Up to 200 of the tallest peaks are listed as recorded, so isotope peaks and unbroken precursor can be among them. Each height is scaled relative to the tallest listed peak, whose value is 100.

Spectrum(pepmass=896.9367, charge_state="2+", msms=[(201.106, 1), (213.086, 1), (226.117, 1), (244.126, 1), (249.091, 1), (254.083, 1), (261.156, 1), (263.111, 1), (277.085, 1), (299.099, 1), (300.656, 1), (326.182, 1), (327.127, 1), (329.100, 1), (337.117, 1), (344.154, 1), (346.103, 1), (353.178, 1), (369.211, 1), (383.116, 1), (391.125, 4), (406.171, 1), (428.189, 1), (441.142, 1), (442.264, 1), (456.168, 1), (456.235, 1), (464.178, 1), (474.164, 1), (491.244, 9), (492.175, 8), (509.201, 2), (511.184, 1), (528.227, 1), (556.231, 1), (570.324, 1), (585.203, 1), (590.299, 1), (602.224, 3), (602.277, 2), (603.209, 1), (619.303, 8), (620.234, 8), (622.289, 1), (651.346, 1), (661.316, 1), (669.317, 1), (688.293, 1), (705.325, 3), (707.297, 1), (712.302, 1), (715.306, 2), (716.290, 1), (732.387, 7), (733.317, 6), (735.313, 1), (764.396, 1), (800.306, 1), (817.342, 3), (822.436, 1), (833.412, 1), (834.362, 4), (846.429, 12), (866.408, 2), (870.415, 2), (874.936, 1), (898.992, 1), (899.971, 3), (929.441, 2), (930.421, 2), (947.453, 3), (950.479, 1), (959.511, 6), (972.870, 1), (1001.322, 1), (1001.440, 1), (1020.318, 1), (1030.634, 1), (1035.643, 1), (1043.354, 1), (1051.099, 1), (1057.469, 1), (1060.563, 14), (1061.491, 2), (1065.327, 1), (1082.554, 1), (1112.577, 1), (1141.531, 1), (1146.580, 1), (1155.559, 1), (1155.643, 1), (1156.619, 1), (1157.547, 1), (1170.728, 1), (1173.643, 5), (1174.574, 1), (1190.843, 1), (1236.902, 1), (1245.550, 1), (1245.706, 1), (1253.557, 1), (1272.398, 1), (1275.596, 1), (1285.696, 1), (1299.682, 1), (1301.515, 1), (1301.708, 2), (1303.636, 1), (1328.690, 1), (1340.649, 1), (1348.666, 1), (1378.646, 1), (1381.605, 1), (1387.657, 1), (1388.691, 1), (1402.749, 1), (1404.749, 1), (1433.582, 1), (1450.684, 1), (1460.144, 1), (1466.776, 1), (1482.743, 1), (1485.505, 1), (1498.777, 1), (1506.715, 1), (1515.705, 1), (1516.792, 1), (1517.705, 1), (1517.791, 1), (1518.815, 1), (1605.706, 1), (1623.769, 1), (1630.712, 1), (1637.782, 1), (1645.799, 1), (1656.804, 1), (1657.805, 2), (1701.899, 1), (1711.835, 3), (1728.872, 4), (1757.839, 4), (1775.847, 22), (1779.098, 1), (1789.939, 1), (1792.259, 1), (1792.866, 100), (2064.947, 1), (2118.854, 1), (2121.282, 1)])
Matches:
1. M(ox)ENTQLTLNLQTENK: confident
PTMs: oxidation on M1
Elemental formula: C73H125N21O29S
Error: -4.7 ppm
Taxon: Mus musculus
Marked peaks: b2-CH4SO at 213.086, y2-NH3 at 244.126, a2 at 249.091, y2 at 261.156, b2 at 277.085, b3-CH4SO at 327.127, NTQ internal at 344.154, b3 at 391.125, LTLN internal at 442.264, a4 at 464.178, b4-H2O at 474.164, y4 at 491.244, b4 at 492.175, b5-H2O at 602.224, y5-NH3 at 602.277, b5-NH3 at 603.209, y5 at 619.303, b5 at 620.234, b6-CH4SO at 669.317, a6 at 705.325, b6-H2O at 715.306, b6-NH3 at 716.290, y6 at 732.387, b6 at 733.317, b7-NH3 at 817.342, b7 at 834.362, y7 at 846.429, b8-H2O at 929.441, b8-NH3 at 930.421, b8 at 947.453, y8 at 959.511, y9 at 1060.563, b9 at 1061.491, a10 at 1146.580, y10-H2O at 1155.643, y10-NH3 at 1156.619, b10-NH3 at 1157.547, y10 at 1173.643, b10 at 1174.574, y11 at 1301.708, y12 at 1402.749, y13-H2O at 1498.777, b13-NH3 at 1515.705, y13 at 1516.792, y13 iso1 at 1517.791, precursor at 1792.866

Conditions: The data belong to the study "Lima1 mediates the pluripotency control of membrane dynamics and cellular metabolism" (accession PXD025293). Sample species: Mus musculus. Experimental condition: treatment: proximity-dependent biotinylation of Lima1 interactors; extract: anti-biotin antibody enrichment of biotinylated peptides. The sample was digested using trypsin. Acquired on timsTOF Pro. Fragment peaks have been charge-reduced to 1+ wherever their charge could be determined.